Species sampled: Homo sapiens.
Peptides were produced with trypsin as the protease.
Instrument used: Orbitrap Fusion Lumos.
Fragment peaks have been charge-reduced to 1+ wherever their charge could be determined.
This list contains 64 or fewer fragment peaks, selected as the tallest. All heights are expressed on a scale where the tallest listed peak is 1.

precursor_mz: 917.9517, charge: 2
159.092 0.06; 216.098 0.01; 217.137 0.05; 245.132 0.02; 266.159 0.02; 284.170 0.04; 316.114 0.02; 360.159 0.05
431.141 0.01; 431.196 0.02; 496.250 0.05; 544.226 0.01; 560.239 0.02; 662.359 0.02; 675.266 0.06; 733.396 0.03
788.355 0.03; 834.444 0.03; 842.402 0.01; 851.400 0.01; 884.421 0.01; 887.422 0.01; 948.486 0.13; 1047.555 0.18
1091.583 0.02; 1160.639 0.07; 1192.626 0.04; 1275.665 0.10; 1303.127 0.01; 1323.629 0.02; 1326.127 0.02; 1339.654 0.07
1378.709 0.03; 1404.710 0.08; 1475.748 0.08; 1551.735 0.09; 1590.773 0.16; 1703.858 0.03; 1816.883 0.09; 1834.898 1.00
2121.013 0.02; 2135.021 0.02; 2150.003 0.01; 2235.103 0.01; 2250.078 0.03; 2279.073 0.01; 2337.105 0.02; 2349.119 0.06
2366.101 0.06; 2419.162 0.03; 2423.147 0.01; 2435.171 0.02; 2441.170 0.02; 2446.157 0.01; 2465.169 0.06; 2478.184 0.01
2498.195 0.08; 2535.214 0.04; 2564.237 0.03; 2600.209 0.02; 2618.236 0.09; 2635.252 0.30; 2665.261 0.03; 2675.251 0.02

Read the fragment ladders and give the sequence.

Precursor m/z 917.9517 at 2+ works out to 1833.889 Da neutral mass.

From the C-terminus, the y series, with water plus one proton (19.018) as its origin:
y2 284.170: +265.152 = a mass that would fit H + K
y4 496.250: +212.080 = a mass that would fit D + P
y5 662.359: +166.109 = R(+10.01)
y6 733.396: +71.037 = A
y7 834.444: +101.048 = T
y8 948.486: +114.042 = N
y9 1047.555: +99.069 = V
y10 1160.639: +113.084 = L/I
y11 1275.665: +115.026 = D
y12 1404.710: +129.045 = E
y13 1475.748: +71.038 = A
y14 1590.773: +115.025 = D
y15 1703.858: +113.085 = L/I
From: last y ion; to: whole peptide (MH+); difference: 131.04 = M

The b ions, taken from the N-terminus, build up from a proton (1.007):
b2 245.132: +244.125 = a mass that would fit F + P, or L/I + M
b3 360.159: +115.027 = D
b4 431.196: +71.037 = A
b5 560.239: +129.043 = E
b6 675.266: +115.027 = D
b7 788.355: +113.089 = L/I
b8 887.422: +99.067 = V
b 1339.654: +452.232 = an unread stretch
b 1551.735: +212.081 = a mass that would fit D + P
Subtracting water and the last b ion from MH+: 265.15 = a mass that would fit H + K

Together the steps give MLDAEDLVNTAR[+10.0083][212.081 Da][265.152 Da], with each open stretch written as its mass. I and L are not distinguished.

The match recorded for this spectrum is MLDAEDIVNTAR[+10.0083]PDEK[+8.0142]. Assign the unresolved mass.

Gap 212.081 -> PD (212.080)
Gap 265.152 -> EK[+8.0142] (265.152)
Peptide mass: 1833.890 Da (calculated).

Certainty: 99%
Annotated peaks: 217.137 (a2) | 245.132 (b2) | 266.159 (y2-H2O) | 284.170 (y2) | 316.114 (int(DAE)) | 360.159 (b3) | 431.141 (int(DAED)) | 431.196 (b4) | 496.250 (y4) | 560.239 (b5) | 662.359 (y5) | 675.266 (b6) | 733.396 (y6) | 788.355 (b7) | 834.444 (y7) | 887.422 (b8) | 948.486 (y8) | 1047.555 (y9) | 1160.639 (y10) | 1275.665 (y11) | 1339.654 (b12) | 1404.710 (y12) | 1475.748 (y13) | 1551.735 (b14) | 1590.773 (y14) | 1703.858 (y15) | 1834.898 (parent)